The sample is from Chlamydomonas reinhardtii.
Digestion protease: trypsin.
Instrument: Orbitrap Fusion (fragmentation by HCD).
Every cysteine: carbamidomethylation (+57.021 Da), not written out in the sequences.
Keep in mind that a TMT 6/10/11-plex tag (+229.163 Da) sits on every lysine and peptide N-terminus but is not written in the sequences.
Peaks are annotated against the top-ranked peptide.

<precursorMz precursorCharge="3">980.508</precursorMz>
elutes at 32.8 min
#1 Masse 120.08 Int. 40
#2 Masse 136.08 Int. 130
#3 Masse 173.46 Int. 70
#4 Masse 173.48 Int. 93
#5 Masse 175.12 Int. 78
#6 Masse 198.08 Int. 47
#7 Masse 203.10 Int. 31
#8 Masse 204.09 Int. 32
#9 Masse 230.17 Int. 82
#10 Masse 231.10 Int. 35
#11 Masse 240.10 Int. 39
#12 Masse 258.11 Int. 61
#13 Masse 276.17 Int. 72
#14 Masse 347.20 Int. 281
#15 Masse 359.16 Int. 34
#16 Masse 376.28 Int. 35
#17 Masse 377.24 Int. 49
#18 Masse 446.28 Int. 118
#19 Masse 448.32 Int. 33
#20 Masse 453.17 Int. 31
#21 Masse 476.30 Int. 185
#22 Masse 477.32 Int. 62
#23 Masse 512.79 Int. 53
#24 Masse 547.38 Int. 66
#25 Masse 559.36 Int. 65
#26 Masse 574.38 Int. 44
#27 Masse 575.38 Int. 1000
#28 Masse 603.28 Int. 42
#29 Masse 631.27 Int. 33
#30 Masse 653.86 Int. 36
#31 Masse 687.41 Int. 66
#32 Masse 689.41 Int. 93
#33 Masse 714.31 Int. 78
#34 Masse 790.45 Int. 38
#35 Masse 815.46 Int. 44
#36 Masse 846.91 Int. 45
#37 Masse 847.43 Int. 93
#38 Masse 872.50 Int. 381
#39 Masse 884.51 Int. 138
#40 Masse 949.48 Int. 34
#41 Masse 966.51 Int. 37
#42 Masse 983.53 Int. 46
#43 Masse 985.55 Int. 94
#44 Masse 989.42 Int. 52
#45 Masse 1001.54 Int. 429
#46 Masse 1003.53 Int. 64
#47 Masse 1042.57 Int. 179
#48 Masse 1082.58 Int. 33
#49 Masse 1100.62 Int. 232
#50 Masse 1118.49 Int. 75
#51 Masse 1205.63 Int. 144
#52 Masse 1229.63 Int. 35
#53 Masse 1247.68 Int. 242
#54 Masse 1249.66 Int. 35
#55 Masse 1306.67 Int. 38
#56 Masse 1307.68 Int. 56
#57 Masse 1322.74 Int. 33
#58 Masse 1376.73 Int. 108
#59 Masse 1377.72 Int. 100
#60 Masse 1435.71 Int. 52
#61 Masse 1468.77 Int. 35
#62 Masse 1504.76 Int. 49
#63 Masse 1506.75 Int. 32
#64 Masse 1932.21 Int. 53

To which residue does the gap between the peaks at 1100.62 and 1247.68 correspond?
The distance between the peaks is 147.06, which fits the residue mass of phenylalanine (F), 147.07.

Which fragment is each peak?
y1 = 175.12 | y2 = 276.17 | y3 = 347.20 | y4 = 446.28 | y5 = 559.36 | y6 = 687.41 | y7 = 815.46 | y8 = 872.50 | y9 = 1001.54 | y10 = 1100.62 | y11 = 1247.68 | y12 = 1376.73 | y13 = 1504.76 | y16(2+) = 949.48 | b1 = 377.24 | b2 = 476.30 | b3 = 575.38 | b6 = 884.51 | b7 = 985.55 | b8 = 1042.57 | b9 = 1205.63 | b10 = 1306.67 | b11 = 1435.71 | y9-H2O = 983.53 | y10-H2O = 1082.58 | a2 = 448.32 | a3 = 547.38 | internal-TE-CO = 203.10 | internal-TE = 231.10 | internal-EQ-H2O = 240.10 | internal-EQ = 258.11 | internal-TEQ = 359.16 | immonium F = 120.08 | immonium Y = 136.08 | intact tag = 230.17 | b10 iso1 = 1307.68

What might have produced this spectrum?
FVVPPDTGYTEQEFVEGQQLVATR
Est. probability: 99%

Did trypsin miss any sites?
None present.